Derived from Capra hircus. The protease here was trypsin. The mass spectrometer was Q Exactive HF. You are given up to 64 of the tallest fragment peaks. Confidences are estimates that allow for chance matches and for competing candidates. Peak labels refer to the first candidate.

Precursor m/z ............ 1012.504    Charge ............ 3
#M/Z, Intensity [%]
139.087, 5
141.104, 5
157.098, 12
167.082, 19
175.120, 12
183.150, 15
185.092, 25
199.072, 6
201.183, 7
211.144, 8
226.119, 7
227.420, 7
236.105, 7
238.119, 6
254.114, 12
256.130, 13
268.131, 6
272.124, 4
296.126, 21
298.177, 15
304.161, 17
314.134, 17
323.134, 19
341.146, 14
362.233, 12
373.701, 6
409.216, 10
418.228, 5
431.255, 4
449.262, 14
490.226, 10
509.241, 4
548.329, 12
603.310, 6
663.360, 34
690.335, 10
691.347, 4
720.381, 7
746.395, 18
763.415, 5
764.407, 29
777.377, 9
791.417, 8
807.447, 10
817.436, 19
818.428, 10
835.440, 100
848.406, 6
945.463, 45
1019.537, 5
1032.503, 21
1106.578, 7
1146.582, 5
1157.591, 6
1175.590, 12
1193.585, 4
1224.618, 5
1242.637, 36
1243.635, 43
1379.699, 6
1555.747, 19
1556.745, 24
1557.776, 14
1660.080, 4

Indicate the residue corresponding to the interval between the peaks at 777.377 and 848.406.
The distance between the peaks is 71.029, which fits the residue mass of alanine (A), 71.037.

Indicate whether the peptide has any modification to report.
Yes, as follows: an iTRAQ 8-plex tag on the N-terminus.

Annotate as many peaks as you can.
175.120 y1 +R, 304.161 y2 +E, 490.226 y4 +GE, 603.310 y5 +L, 690.335 y6 +S, 777.377 y7 +S, 848.406 y8 +A, 945.463 y9 +P, 1032.503 y10 +S, 1242.637 y12 +PL, 1555.747 y15 +PSE, 362.233 b1 +(+304.21)-G, 449.262 b2 +S, 548.329 b3 +V, 663.360 b4 +D, 764.407 b5 +T, 835.440 b6 +A, 1019.537 b8 +PS, 1106.578 b9 +S, 1193.585 b10 +S, 1379.699 b12 +VS, 1224.618 y12-H2O, 431.255 b2-H2O, 746.395 b5-H2O, 817.436 b6-H2O, 1175.590 b10-H2O, 807.447 a6, 157.098 internal PS-CO, 167.082 internal PS-H2O, 183.150 internal PL-CO, 185.092 internal PS, 211.144 internal PL, 238.119 internal APS-H2O, 254.114 internal PSS-H2O, 256.130 internal APS, 272.124 internal PSS, 296.126 internal PSE-H2O, 298.177 internal PLS, 314.134 internal PSE, 1243.635 y12 iso1, 1556.745 y15 iso1

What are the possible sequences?
(+304.21)-GSVDTAPSSSVSTPSEPLSPASSLGEER - 0.99

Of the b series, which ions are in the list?
b1, b2, b3, b4, b5, b6, b8, b9, b10 and b12.